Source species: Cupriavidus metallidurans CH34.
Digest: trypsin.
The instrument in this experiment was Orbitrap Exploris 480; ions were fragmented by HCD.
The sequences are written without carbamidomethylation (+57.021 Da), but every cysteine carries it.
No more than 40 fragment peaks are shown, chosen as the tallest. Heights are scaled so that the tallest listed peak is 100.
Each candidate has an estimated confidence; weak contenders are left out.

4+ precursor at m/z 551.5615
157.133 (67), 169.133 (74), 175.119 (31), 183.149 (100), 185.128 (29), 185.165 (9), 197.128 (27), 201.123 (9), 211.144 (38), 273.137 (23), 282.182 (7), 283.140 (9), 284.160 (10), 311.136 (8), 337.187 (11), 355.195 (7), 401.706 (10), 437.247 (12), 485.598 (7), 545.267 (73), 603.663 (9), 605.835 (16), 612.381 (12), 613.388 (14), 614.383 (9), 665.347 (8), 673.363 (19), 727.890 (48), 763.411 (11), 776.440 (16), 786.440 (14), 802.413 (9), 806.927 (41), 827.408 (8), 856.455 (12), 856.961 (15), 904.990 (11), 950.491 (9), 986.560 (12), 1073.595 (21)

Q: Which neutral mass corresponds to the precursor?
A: It comes to 2202.217 Da, via (m/z − 1.00728) × 4.

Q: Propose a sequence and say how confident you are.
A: ALPLPVSAPFHSSLLKPASDR [0.99]

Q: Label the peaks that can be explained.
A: LP-CO internal 183.149, PV-CO internal 169.133, y5 545.267, a2 157.133, y13^2 727.890, y15^2 806.927, LP internal 211.144, y1 175.119, b2 185.128, PV internal 197.128, y5^2 273.137, y10 1073.595, y6 673.363, y11^2 605.835, y16^2 M+1 856.961, y7 786.440, y9 986.560, y16^2 856.455, y6^2 337.187, y17^2 904.990, y14^2 763.411, PVS internal 284.160, SL internal 201.123, y17^3 603.663, y13^3 485.598, b3 282.182, PVSA internal 355.195